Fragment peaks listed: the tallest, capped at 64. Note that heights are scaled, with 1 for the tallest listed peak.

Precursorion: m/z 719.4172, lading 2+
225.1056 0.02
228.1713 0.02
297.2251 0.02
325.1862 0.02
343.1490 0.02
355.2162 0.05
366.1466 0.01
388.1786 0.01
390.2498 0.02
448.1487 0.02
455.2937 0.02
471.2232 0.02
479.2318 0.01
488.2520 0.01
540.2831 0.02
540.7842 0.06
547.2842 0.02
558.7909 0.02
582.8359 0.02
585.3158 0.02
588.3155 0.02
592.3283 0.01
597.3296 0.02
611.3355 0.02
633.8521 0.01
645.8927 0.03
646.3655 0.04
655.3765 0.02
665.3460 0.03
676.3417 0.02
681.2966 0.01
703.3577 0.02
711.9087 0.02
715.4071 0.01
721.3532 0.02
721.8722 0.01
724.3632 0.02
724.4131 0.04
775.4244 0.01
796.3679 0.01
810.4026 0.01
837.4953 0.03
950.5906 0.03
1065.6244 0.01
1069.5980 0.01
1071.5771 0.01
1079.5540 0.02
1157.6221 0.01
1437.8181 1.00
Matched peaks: 724.4131 y(6); 837.4953 y(7) +L; 950.5906 y(8) +I; 1065.6244 y(9) +D; 655.3765 y(11)++ +MI; 488.2520 b(4); 1079.5540 b(9); 540.2831 b(9)++; 646.3655 b(11)++ +IV; 228.1713 y(2)-H2O; 355.2162 b(3)-H2O; 471.2232 b(4)-NH3; 588.3155 b(10)-NH3++
Candidate: KMIDILNNHIVK
Assignment confidence: 90%
Chemical formula: C64H112N18O17S
Calculated mass: 1436.8174 Da
Bond coverage: 7 of 11
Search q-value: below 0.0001
From protein: AAA ATPase (Fjoh_4877, A5FA88)
Position in protein: 296-307
Precursor neutral mass: 1436.820 Da
Residues the ladder does not order: M2-I3, N7-H9, I10-V11

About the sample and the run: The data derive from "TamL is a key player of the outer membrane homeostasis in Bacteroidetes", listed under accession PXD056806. Taxonomy: Flavobacterium johnsoniae. Sample details: medium: CYE medium. Cleaved with trypsin. Instrument used: timsTOF Pro.